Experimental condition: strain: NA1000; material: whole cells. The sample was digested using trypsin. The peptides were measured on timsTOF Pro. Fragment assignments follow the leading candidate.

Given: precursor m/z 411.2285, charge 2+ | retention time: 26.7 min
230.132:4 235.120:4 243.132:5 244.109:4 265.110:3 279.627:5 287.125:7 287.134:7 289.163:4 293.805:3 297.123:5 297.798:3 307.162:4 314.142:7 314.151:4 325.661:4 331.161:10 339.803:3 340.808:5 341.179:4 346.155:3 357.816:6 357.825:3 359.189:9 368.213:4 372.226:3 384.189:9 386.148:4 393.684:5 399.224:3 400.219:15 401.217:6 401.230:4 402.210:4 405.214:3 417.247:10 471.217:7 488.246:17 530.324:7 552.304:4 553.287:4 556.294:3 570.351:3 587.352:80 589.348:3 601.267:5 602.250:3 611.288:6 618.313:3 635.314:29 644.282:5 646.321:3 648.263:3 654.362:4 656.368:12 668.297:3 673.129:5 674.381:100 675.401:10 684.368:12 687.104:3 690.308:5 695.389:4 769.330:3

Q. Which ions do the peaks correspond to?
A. y3 at 417.247; y4 at 530.324; y5 at 587.352; y6 at 674.381; b4 at 405.214; y2-NH3 at 287.134; y3-NH3 at 400.219; y6-H2O at 656.368; int IE at 243.132

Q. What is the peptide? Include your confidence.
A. FSGIIER [probable, 95%]

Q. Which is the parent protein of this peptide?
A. Riboflavin synthase (CCNA_00930, A0A0H3C6P4), residues 2 to 8.

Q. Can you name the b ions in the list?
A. b4.